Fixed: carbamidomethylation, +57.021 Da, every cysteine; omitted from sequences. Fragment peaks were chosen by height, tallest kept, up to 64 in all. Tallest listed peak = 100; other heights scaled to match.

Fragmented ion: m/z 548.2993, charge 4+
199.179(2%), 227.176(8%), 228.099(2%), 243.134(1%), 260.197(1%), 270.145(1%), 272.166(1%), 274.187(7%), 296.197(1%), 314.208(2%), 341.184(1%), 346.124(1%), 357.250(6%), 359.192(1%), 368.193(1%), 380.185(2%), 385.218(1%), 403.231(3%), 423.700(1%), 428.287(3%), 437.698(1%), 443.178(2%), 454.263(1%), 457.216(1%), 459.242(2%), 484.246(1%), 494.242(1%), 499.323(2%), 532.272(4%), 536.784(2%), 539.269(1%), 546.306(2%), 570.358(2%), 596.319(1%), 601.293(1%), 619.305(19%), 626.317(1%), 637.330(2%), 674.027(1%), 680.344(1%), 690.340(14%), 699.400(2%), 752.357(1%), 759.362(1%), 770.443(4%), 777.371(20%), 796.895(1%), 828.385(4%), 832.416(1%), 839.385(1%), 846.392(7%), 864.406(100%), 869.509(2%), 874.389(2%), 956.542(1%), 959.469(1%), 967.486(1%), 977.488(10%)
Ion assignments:
260.197: y(2)
357.250: y(3)
428.287: y(4)
499.323: y(5)
570.358: y(6)
674.027: y(19)+++
699.400: y(7)
770.443: y(8)
869.509: y(9)
956.542: y(10)
Best candidate: AVIEEHKDSKPSVAEAAAPLK - 90%
Modified residues: none
Chemical formula: C96H160N26O32
Calculated monoisotopic mass: 2189.1692 Da
Mass error: -0.5 ppm
Share of listed intensity explained: 9%
Backbone bonds with an ion: 10 of 20
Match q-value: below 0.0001
Order taken from the database: A1-V2, I3-P11, L20-K21

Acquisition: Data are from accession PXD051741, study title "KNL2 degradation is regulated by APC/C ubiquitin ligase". Species of origin: Arabidopsis thaliana. Sample details: extract: IgG bead affinity purification, in-gel tryptic digest. Digested with trypsin. MS instrument: maXis.